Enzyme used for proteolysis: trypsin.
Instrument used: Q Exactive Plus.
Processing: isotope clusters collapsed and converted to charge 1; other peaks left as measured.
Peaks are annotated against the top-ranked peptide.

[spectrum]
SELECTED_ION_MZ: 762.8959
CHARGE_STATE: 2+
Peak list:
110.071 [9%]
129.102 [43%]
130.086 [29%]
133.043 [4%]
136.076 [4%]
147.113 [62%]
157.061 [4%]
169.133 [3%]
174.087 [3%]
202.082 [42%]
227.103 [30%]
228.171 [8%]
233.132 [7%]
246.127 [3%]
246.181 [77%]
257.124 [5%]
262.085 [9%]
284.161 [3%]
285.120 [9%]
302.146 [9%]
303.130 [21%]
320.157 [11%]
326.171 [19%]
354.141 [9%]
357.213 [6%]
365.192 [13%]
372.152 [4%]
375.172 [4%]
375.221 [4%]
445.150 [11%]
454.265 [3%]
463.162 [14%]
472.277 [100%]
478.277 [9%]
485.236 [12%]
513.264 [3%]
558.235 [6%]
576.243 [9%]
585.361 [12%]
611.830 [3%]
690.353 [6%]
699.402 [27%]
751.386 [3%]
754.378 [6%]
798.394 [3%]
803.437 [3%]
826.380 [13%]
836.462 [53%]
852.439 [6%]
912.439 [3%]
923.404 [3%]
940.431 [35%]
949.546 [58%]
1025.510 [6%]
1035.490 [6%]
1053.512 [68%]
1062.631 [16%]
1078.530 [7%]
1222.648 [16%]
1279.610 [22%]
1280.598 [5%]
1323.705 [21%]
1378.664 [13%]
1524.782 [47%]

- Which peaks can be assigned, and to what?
  y(4) 472.277; y(2) 246.181; b(9) 1053.512; y(1) 147.113; y(8) 949.546; y(7) 836.462; p 1524.782; y(1)-H2O 129.102; b(2) 202.082; b(8) 940.431; int. PE 227.103; y(1)-NH3 130.086; y(6) 699.402; b(11) 1279.610; b(3) 303.130; y(11) 1323.705; int. PEV 326.171; y(9) 1062.631; b(4) 463.162; int. LHN 365.192; b(7) 826.380; y(5) 585.361; b(4)-H2O 445.150; int. TC(cam) 262.085; int. ILHN 478.277; H immonium 110.071; b(3)-H2O 285.120; b(5) 576.243; y(2)-H2O 228.171; b(5)-H2O 558.235; y(3)-H2O 357.213; p-NH3^2+ 754.378; C(cam) immonium 133.043; int. TC(cam)I 375.172; y(3) 375.221; a(8) 912.439; y(4)-H2O 454.265; a(2) 174.087; b(8)-NH3 923.404; a(7) 798.394; y(10)^2+ 611.830

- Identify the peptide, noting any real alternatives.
  SNTC(cam)ILHNLPEVK, probability 0.99

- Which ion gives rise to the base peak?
  Identity of m/z 472.277: y(4) - the last 4 residues (PEVK), charge 1+.

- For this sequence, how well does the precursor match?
  The calculated m/z is 762.8956, so the error is +0.4 ppm.

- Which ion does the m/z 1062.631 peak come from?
  The peak at m/z 1062.631 is the ion y(9), which here means the last 9 residues (ILHNLPEVK), charge 1+.

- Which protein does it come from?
  DNA-directed RNA polymerase subunit beta (rpoB, A0A060HG39), residues 93 to 105.